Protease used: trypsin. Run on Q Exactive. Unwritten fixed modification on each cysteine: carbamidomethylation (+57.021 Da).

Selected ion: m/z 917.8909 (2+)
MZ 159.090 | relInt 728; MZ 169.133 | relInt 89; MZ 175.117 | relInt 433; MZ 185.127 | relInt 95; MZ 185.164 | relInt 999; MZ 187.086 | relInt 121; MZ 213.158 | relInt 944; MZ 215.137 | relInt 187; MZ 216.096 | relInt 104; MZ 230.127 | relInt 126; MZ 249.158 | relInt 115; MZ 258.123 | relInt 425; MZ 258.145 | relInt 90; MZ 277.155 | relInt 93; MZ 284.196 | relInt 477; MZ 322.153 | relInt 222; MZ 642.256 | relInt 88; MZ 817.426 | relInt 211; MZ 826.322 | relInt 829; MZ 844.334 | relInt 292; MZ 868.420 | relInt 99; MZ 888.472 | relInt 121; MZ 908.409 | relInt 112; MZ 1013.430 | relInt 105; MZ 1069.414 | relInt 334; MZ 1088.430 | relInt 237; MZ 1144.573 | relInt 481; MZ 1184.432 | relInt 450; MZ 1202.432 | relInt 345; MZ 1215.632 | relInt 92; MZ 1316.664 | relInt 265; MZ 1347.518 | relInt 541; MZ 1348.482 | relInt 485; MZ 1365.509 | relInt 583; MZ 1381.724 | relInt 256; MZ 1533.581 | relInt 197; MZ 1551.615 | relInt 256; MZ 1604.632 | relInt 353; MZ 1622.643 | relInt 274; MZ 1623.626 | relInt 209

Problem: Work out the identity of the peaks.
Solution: 175.117 y1 +R; 642.256 y5; 844.334 y6 +W(ox); 1202.432 y9 +DNE; 1365.509 y10 +Y; 1551.615 y11 +W; 1622.643 y12 +A; 213.158 b2 +LV; 284.196 b3 +A; 826.322 y6-H2O; 1069.414 y8-H2O; 1184.432 y9-H2O; 1347.518 y10-H2O; 1348.482 y10-NH3; 1533.581 y11-H2O; 1604.632 y12-H2O; 185.164 a2; 230.127 internal AW-CO; 258.123 internal AW; 159.090 immonium W

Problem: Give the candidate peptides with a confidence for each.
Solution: LVAWYDNEW(ox)GYSCR [fairly high]

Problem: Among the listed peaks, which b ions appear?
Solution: b2 and b3.

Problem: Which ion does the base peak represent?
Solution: The peak at m/z 185.164 belongs to a2, i.e. the first 2 residues (LV), charge 1+, minus CO.